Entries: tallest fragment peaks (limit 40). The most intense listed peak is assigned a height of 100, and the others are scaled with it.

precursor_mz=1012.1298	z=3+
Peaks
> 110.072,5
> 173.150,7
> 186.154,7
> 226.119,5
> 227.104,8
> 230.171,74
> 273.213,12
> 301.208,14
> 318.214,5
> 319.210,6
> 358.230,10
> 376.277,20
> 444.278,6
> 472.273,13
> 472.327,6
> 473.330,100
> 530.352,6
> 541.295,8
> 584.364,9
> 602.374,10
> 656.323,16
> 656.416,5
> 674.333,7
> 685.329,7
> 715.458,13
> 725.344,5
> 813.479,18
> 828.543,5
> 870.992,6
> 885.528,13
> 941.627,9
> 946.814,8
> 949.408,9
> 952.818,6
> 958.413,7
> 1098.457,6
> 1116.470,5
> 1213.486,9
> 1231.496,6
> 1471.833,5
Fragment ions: 376.277 (y1), 473.330 (y2), 602.374 (y3), 715.458 (y4), 828.543 (y5), 941.627 (y6), 656.416 (y9²⁺), 813.479 (y12²⁺), 870.992 (y13²⁺), 301.208 (b1), 358.230 (b2), 472.273 (b3), 584.364 (y3-H2O), 541.295 (b4-H3PO4), 656.323 (b5-H3PO4), 273.213 (a1), 444.278 (a3), 227.104 (internal EP), 230.171 (tag ion)
Putative peptide: (tmt)-AGNS(ph)DS(ph)EEDDANERVDLILEPK(tmt)
Assignment confidence: 0.99
Modified residues: a TMT 6/10/11-plex tag on the N-terminus, phosphorylation on S4, phosphorylation on S6 and a TMT 6/10/11-plex tag on K22
Error: +1.7 ppm
Protein: WASH complex subunit 2 (Washc2, Q6PGL7)
Residues: 154-175
Species: Mus musculus
Measured neutral mass: 3033.368 Da
Order taken from the database: S4-D9, A11-E13, R14-D16

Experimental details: The sample material stems from Mus musculus. The sample: strain: C57BL/6J; material: pancreatic islets.